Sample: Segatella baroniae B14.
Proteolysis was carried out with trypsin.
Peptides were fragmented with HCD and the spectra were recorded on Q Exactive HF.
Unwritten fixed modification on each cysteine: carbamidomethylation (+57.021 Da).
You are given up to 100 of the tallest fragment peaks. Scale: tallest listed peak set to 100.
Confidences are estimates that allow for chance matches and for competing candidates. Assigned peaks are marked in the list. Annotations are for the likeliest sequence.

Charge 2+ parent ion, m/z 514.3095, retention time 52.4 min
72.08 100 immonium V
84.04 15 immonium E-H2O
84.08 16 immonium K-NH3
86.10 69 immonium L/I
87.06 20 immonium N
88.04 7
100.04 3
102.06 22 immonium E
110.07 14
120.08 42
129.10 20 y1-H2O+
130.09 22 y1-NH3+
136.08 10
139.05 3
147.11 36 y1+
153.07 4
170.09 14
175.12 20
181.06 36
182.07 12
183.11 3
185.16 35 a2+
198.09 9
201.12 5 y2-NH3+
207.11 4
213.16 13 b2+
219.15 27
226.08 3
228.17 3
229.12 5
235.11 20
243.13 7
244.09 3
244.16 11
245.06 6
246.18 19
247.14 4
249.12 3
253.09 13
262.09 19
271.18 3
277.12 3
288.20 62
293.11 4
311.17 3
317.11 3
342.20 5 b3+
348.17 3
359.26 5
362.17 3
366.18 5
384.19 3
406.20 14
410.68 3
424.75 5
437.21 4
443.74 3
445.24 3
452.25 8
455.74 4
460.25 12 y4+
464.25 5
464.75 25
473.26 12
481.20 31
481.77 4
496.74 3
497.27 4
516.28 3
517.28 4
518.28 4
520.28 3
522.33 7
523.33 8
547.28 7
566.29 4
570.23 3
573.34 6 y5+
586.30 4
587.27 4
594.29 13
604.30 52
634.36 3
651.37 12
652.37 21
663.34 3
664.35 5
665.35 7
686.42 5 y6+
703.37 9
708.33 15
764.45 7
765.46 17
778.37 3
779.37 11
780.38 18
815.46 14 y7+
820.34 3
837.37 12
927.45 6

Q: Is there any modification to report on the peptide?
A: Nope.

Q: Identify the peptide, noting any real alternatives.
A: {"IVELLNQAK": 0.99}
Probable second peptide in the scan: HDLDLNEVGSGDIR (3+, m/z 513.92): 175.12 = y1+, 253.09 = b2+, 288.20 = y2+, 366.18 = b3+, 481.20 = b4+, 547.28 = y5+, 594.29 = b5+, 604.30 = y6+, 703.37 = y7+, 708.33 = b6+, 837.37 = b7+